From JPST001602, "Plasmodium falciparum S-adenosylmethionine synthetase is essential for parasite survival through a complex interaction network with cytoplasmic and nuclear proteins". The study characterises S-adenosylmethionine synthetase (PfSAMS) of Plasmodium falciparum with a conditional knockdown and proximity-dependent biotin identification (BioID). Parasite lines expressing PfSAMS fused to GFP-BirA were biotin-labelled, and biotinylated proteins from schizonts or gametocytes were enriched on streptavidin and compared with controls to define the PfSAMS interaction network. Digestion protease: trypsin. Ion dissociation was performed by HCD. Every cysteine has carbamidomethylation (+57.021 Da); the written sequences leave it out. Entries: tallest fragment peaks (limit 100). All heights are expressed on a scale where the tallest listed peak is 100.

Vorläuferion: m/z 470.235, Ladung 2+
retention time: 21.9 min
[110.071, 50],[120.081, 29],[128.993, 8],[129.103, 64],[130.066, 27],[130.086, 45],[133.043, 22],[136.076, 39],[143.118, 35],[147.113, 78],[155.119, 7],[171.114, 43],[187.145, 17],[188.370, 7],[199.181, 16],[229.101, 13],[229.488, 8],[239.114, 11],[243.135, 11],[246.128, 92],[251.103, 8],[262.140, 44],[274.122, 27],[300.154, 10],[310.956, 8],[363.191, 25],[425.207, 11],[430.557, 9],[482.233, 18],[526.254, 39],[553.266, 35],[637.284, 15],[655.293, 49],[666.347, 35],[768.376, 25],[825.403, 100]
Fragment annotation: 147.113 [y1 +K] | 262.140 [y2 +D] | 425.207 [y3 +Y] | 553.266 [y5 +AG] | 666.347 [y6 +I] | 274.122 [b2 +CL] | 129.103 [y1-H2O] | 130.086 [y1-NH3] | 133.043 [a1] | 246.128 [a2] | 136.076 [imm. Y]
Putative peptide: CLIAGYDK [99%]
Modifications: only the fixed ones | Formula: C41H66N10O13S | Monoisotopic mass: 938.4532 Da | Bond coverage: 5 of 7 | Measured neutral mass: 938.455 Da | Order taken from the database: C1-L2, A4-G5